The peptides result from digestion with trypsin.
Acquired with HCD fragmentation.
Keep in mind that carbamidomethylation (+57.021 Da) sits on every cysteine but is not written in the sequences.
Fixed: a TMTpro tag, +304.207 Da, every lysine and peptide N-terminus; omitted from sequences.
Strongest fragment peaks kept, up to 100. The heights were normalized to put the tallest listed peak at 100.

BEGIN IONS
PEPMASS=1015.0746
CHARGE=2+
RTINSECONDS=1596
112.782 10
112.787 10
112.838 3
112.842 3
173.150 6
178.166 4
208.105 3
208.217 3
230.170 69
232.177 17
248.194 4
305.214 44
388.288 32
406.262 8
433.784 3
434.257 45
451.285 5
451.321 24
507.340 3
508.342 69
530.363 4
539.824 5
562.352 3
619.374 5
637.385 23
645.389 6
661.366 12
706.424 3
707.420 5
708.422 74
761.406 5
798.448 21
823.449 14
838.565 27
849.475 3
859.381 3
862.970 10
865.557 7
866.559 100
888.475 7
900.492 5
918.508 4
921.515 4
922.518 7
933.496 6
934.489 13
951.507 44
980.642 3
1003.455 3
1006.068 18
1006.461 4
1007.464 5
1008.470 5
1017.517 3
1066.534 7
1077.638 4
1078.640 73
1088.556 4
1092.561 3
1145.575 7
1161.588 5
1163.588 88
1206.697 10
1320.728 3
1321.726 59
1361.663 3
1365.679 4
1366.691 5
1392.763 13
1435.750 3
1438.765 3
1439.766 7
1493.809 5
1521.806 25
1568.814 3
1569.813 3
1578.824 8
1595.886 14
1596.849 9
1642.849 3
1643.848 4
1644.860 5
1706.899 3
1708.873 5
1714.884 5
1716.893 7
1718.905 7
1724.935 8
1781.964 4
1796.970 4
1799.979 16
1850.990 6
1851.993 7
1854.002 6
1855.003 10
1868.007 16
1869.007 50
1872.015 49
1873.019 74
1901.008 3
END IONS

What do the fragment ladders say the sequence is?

The neutral mass is 2028.135 Da for the 2+ precursor at m/z 1015.0746.

y series (read from the C-terminus; start 19.018, water plus a proton):
y1 451.321: +432.303 = K(+304.21)
y2 508.342: +57.021 = G
y3 637.385: +129.043 = E
y4 708.422: +71.037 = A
y5 823.449: +115.027 = D
y6 951.507: +128.058 = Q
y7 1066.534: +115.027 = D
y8 1163.588: +97.054 = P
y9 1595.886: +432.298 = K(+304.21)
How far from the last y ion to MH+? 433.26 = E with the terminal +304.21

b series (read from the N-terminus; start 1.007, a proton):
b1 434.257: +433.250 = E with the terminal +304.21
b2 866.559: +432.302 = K(+304.21)
b4 1078.640: +212.081 = tentatively D + P, order unknown
b5 1206.697: +128.057 = Q
b6 1321.726: +115.029 = D
b7 1392.763: +71.037 = A
b8 1521.806: +129.043 = E
b9 1578.824: +57.018 = G
Between the last b ion and the whole peptide (MH+ - H2O): 432.31 = K(+304.21)

The peptide EKPDQDAEGK is the match, with a theoretical mass of 2028.131 Da.

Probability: 99%
Peak identities: 451.321 = y1 | 508.342 = y2 | 637.385 = y3 | 708.422 = y4 | 823.449 = y5 | 951.507 = y6 | 1066.534 = y7 | 1163.588 = y8 | 1595.886 = y9 | 798.448 = y9^2+ | 434.257 = b1 | 866.559 = b2 | 1078.640 = b4 | 1206.697 = b5 | 1321.726 = b6 | 661.366 = b6^2+ | 1392.763 = b7 | 1521.806 = b8 | 761.406 = b8^2+ | 1578.824 = b9 | 619.374 = y3-H2O | 933.496 = y6-H2O | 934.489 = y6-NH3 | 1145.575 = y8-H2O | 406.262 = a1 | 838.565 = a2 | 1493.809 = a8 | 1006.068 = parent-H2O^2+ | 530.363 = KP internal | 645.389 = KPD internal | 305.214 = whole tag